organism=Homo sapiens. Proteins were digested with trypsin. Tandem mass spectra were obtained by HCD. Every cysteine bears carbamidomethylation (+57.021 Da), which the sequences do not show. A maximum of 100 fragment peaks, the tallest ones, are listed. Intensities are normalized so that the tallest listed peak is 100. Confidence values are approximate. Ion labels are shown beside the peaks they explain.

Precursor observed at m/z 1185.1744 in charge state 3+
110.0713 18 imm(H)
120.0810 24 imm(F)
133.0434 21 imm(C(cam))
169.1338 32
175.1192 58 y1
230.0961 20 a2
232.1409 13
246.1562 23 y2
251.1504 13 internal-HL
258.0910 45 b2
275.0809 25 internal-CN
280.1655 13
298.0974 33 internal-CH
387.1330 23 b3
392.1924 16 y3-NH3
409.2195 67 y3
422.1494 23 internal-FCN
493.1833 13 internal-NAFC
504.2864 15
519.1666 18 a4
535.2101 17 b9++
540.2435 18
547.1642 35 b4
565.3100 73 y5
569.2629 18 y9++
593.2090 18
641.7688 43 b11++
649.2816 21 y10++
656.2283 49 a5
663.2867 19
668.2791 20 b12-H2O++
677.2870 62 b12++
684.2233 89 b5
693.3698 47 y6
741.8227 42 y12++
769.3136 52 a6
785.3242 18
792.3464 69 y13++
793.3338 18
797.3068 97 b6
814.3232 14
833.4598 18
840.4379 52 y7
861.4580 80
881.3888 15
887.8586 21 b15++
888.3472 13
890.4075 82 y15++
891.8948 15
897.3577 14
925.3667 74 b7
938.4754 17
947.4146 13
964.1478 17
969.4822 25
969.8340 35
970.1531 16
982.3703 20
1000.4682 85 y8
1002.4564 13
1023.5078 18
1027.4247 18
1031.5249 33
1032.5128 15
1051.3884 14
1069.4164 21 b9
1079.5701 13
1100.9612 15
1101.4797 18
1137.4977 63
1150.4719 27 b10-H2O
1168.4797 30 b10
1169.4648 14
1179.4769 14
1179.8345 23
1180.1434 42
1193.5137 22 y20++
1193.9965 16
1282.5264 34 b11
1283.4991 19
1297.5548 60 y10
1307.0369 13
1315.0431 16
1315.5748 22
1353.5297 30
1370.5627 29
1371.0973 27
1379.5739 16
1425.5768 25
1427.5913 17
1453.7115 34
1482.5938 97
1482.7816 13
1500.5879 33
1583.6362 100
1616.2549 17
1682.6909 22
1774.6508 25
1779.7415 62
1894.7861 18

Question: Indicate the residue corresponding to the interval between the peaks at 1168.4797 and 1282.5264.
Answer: A gap of 114.0467 fits asparagine (N), residue mass 114.0429.

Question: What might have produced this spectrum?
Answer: PCECHLQGSVNAFCNPVTGQCHCFQGVYAR, probability 99%

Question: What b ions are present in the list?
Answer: b2, b3, b4, b5, b6, b7, b9, b10, b11, b12 and b15.

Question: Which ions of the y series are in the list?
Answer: y1, y2, y3, y5, y6, y7, y8, y9, y10, y12, y13, y15 and y20.

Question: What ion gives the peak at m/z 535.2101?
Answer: The annotation at m/z 535.2101 is b9++, which stands for the first 9 residues (PCECHLQGS), charge 2+.

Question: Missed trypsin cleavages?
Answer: No, none.